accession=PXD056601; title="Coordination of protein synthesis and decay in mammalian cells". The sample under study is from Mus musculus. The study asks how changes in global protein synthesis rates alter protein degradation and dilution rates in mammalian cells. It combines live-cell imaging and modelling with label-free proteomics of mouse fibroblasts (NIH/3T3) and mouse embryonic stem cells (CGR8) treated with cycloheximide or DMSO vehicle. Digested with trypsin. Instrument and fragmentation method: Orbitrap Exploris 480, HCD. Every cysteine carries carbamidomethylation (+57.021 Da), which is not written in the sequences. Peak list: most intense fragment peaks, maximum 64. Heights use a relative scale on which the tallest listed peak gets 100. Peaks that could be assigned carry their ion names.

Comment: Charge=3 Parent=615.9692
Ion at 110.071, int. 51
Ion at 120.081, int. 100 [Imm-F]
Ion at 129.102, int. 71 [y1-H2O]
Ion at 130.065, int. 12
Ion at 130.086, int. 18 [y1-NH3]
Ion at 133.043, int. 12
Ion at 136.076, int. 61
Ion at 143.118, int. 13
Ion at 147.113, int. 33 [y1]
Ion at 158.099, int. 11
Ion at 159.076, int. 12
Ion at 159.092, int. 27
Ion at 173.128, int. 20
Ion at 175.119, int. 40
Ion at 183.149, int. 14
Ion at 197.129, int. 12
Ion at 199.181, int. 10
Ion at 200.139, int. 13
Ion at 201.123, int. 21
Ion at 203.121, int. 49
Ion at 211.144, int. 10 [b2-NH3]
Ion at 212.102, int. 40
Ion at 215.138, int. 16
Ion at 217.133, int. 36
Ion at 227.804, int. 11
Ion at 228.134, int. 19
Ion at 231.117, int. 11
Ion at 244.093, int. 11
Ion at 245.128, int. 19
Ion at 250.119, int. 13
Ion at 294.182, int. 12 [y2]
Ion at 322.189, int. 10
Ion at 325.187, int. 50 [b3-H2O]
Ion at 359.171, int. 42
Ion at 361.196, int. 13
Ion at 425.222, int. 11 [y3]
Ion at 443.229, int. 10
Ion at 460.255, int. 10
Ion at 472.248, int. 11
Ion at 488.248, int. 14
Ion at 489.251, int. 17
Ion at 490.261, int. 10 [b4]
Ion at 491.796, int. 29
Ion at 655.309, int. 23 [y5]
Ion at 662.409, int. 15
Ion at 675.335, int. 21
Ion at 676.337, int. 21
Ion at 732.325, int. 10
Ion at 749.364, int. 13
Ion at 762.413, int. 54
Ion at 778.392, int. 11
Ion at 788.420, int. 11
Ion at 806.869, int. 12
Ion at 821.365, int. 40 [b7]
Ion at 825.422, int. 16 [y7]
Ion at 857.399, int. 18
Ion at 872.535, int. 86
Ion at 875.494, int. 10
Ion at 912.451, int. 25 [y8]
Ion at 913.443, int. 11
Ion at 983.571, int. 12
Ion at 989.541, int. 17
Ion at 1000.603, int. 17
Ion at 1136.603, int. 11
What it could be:
1. KVDFSEDLSGLTEMFK, 99%
Explained intensity: 28%
Backbone bonds with an ion: 8 of 15
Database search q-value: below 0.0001
Protein's organism: Mus musculus
Measured neutral mass: 1844.886 Da
Order taken from the database: K1-F4, S5-D7, G10-L11, T12-E13